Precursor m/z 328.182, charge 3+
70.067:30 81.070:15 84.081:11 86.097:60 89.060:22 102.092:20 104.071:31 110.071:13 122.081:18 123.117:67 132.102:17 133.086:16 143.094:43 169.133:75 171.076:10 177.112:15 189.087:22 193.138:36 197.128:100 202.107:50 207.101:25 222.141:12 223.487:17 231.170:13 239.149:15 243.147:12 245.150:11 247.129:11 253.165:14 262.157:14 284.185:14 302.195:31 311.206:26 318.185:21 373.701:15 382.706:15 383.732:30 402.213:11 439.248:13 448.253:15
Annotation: 86.097 is immonium L/I, 383.732 is y6++, 189.087 is a2, 318.185 is y5-H2O++, 132.102 is y1, 448.253 is y7++, 110.071 is immonium H, 439.248 is y7-H2O++, 247.129 is y2
Sequence: SELRIHDL
Match confidence: 98%
PTMs: none
Share of listed intensity explained: 20%
Backbone bonds with an ion: 4 of 7
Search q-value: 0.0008
From protein: General transcription factor IIF subunit 1 (GTF2F1, P35269)
Protein positions: 203-210
Observed mass: 981.524 Da
Order not fixed by the main ion series: L3-H6

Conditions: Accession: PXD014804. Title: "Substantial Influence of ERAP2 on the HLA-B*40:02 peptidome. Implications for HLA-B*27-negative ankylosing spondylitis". Sample organism: Homo sapiens. The sample: strain: HMy2.C1R transfected with HLA-B*40:02; material: B lymphoblastoid cells; extract: HLA class I-bound peptides (W6/32 immunoaffinity, acid elution). Enzyme field: none; sample not digested. Spectra were acquired by HCD fragmentation; the instrument was Q Exactive.